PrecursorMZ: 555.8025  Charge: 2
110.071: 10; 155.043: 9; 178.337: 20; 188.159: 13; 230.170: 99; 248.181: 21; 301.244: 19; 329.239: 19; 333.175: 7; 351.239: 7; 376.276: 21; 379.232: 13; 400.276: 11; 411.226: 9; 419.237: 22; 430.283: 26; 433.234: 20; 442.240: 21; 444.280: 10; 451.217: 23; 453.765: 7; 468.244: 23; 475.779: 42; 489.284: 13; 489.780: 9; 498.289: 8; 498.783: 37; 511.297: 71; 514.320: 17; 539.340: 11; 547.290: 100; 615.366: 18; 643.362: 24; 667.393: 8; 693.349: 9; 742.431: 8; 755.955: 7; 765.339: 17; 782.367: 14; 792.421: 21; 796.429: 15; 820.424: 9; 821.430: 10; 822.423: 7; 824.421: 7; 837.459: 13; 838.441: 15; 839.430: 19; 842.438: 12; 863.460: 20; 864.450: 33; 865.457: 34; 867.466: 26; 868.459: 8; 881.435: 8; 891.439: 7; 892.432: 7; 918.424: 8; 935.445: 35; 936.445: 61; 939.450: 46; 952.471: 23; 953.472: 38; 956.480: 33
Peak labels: none made
Call: unassigned
Precursor neutral mass: 1109.590 Da

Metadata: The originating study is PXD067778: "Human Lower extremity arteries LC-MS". Source organism: Homo sapiens. Experimental condition: material: lower extremity artery. Digestion of the proteins employed trypsin. Instrument used: TripleTOF 5600. Fragmentation used: HCD.